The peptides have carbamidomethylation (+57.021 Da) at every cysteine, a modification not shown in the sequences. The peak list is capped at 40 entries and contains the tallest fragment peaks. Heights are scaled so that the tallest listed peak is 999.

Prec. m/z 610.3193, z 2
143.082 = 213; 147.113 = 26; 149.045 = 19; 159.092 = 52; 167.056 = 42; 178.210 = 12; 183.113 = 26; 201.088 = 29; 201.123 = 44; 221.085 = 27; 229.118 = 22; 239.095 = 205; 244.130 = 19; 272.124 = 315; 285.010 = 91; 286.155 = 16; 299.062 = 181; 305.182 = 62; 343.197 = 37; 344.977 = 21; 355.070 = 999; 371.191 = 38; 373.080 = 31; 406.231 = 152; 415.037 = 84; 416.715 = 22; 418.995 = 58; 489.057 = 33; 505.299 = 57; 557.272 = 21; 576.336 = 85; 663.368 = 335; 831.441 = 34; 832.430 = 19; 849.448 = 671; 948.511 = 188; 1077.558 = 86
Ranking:
1) AAEVWSAVTGTK [high, 99%]
Modified residues: none | Chemical formula: C54H86N14O18 | Monoisotopic mass: 1218.6245 Da | Precursor error: -0.3 ppm | Explained intensity: 58% | From protein: Xylulose kinase (LOC113493419, A0A7E5VFX5) | Position in protein: 478-489 | Taxon: Trichoplusia ni | Observed mass: 1218.624 Da
Explained peaks: y8+ 849.448 | y7+ 663.368 | b3+ 272.124 | b2+ 143.082 | y9+ 948.511 | y4+ 406.231 | y10+ 1077.558 | y6+ 576.336 | y3+ 305.182 | y5+ 505.299 | Imm-W 159.092 | internal VT 201.123 | b4+ 371.191 | a4+ 343.197 | y8-H2O+ 831.441 | internal AE 201.088 | y1+ 147.113 | internal VT-H2O 183.113 | y8-NH3++ 416.715 | internal EV 229.118 | b5+ 557.272 | a3+ 244.130 | internal VW 286.155

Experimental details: The study's record names Spodoptera frugiperda and Trichoplusia ni. Experimental condition: strain: High Five; material: cells; extract: tryptic peptides, high pH reversed-phase prefractionated; method: MaxQuant Andromeda peak list, HCD FTMS. The proteins were cleaved with trypsin. These are deconvoluted peaks, so an ion of higher charge, the precursor included, can appear at its 1+ m/z.